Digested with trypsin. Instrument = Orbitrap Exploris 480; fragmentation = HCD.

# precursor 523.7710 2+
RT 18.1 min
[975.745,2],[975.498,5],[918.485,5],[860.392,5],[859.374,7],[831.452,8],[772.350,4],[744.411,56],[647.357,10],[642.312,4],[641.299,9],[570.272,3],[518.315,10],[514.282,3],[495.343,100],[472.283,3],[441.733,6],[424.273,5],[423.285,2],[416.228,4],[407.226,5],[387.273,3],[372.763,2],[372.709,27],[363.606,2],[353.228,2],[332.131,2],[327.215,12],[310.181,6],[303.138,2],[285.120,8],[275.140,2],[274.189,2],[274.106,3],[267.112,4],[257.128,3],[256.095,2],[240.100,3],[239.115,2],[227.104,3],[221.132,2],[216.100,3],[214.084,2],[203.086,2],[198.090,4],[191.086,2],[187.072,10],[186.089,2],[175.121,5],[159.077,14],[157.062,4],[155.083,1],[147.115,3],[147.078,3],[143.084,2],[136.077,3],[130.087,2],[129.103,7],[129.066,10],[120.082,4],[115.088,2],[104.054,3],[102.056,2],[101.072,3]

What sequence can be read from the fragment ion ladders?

A precursor at m/z 523.7710 with charge 2+ means a neutral mass of 1045.527 Da.

Reading from the C-terminal end, the y series starts at water plus a proton (19.018):
y1 175.121: +156.103 = R
y2 274.189: +99.068 = V
y3 387.273: +113.084 = L/I
y4 518.315: +131.042 = M
y5 647.357: +129.042 = E
y6 744.411: +97.054 = P
y 975.498: +231.087 = perhaps C + K, or C + Q (order unknown)
Gap between the last y ion and the whole peptide (MH+): 71.04 = A

b ladder, starting at 1.007 for a proton, read from the N-terminus:
b 129.066: +128.059 = perhaps Q, or A + G (order unknown)
b 216.100: +87.034 = S

b 129.066 plus y 975.498 differs from the neutral mass plus two protons by 57.02 = G
b 216.100 plus y 744.411 differs from the neutral mass plus two protons by 87.03 = S

Record: peptide AGSSPEMLVR, matched; mass 1045.523 Da, calculated. The ladders do not distinguish L from I.

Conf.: 0.99
Annotated peaks: 101.072: a2, 102.056: imm. E, 104.054: imm. M, 129.066: b2, 175.121: y1, 198.090: b3-H2O, 216.100: b3, 274.189: y2, 285.120: b4-H2O, 372.709: y6++, 387.273: y3, 416.228: y7++, 518.315: y4, 647.357: y5, 744.411: y6, 975.498: y9